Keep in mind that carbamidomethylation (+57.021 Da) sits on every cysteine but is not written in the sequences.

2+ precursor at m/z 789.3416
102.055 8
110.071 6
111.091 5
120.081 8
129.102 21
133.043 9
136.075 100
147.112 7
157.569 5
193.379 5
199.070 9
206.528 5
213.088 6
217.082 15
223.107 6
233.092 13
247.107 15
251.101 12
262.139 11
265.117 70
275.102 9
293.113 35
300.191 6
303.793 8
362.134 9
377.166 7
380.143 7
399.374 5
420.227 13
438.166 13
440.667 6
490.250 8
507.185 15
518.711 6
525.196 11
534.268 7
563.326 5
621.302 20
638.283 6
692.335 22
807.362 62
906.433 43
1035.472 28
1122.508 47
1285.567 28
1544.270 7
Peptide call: EYYSEVDASNCIK
Certainty: high, 99%
Formula: C67H100N16O26S; Theoretical neutral mass: 1576.6715 Da; Precursor mass error: -1.8 ppm; Matched intensity: 81%; Cleavages seen: 10 of 12; Source protein: calcium/calmodulin-dependent protein kinase (LOC116292797, A0A6P8HM00); Precursor neutral mass: 1576.669 Da
Marked peaks: 147.112: y1, 420.227: y3, 534.268: y4, 621.302: y5, 692.335: y6, 807.362: y7, 906.433: y8, 1035.472: y9, 1122.508: y10, 1285.567: y11, 293.113: b2, 129.102: y1-H2O, 275.102: b2-H2O, 438.166: b3-H2O, 525.196: b4-H2O, 102.055: a1, 265.117: a2, 199.070: internal-SE-H2O, 217.082: internal-SE, 223.107: internal-YS-CO, 233.092: internal-YS-H2O, 251.101: internal-YS, 362.134: internal-YSE-H2O, 380.143: internal-YSE, 133.043: imm. C(cam), 136.075: imm. Y

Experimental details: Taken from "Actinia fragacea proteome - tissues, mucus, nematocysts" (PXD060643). Material from Actinia fragacea was analysed. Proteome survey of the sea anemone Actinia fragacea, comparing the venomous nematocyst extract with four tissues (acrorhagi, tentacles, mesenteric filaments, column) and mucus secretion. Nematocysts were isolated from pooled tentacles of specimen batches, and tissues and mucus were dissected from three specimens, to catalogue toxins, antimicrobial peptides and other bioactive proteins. Conditions of this sample: material: nematocysts; extract: SDT buffer protein extract, trypsin digest. Digestion: trypsin. The experiment used Q Exactive HF as its mass spectrometer.